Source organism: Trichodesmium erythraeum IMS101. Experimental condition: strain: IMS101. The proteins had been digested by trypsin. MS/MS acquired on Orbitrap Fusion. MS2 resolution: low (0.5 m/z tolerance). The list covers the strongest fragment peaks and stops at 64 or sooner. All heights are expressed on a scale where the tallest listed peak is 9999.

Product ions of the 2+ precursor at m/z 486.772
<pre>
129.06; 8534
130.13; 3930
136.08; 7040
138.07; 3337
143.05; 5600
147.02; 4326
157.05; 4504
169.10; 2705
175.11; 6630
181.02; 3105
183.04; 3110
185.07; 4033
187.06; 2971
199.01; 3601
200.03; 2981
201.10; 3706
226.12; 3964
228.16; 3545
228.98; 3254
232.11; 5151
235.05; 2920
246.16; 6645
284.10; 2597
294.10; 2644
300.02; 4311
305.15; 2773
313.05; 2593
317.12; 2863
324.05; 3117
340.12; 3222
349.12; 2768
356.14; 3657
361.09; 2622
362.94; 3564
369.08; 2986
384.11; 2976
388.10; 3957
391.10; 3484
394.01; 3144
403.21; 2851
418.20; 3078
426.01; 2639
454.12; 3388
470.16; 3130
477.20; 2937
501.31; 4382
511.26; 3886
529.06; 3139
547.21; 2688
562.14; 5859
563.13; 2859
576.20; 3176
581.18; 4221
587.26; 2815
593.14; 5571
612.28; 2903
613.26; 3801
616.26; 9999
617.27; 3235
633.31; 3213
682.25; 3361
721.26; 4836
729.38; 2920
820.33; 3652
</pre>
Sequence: ENIDIAAVK, 0.99
Modified residues: none
Chemical formula: C42H73N11O15
Calculated monoisotopic mass: 971.5288 Da
Bonds covered: 7 of 8
Measured neutral mass: 971.529 Da
What each peak is:
129.06,y1-H2O+
147.02,y1+
246.16,y2+
317.12,y3+
340.12,b3-NH3+
388.10,y4+
501.31,y5+
616.26,y6+
617.27,y6+ isotope
729.38,y7+